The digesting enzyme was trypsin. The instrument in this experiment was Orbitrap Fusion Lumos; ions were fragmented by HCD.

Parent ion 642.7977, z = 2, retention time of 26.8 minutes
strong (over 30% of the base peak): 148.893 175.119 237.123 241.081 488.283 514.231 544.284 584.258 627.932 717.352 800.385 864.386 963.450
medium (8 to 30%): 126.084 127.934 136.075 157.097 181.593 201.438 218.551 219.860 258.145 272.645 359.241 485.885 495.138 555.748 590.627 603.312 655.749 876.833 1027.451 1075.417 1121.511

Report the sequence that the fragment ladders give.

The precursor is at m/z 642.7977, its charge is 2+, and its neutral mass is 1283.581 Da.

The y series is read from the C-terminus and starts from water plus a proton (19.018):
y1 175.119: +156.101 = R
y? 359.241: +184.122 = possibly A + L/I
y? 488.283: +129.042 = E
y? 603.312: +115.029 = D
y? 717.352: +114.040 = N
y? 864.386: +147.034 = M(+15.99)
y? 1027.451: +163.065 = Y
Last y ion to whole peptide (MH+): 257.14 = possibly E + K, or R + T

Start at 1.007 (a proton) and follow the b series from the N-terminus:
b? 157.097: +156.090 = possibly R, or G + V
b? 258.145: +101.048 = T

Combined: (156.090 Da)TYM[+15.9949]NDE(184.122 Da)R. These steps give only the mass of each gap.

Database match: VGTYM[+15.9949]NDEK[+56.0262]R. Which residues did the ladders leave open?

- VG: calculated 156.090, observed 156.090
- K[+56.0262]: calculated 184.121, observed 184.122
Calculated mass 1283.582 Da; observed 1283.581 Da.

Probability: 0.90
Fragment assignments:
m/z 175.119: y1
m/z 359.241: y2
m/z 488.283: y3
m/z 603.312: y4
m/z 717.352: y5
m/z 864.386: y6
m/z 1027.451: y7
m/z 514.231: y7^2+
m/z 157.097: b2
m/z 258.145: b3
m/z 555.748: b9^2+
m/z 800.385: y6-CH4SO
m/z 963.450: y7-CH4SO
m/z 584.258: y9-H2O^2+
m/z 136.075: immonium Y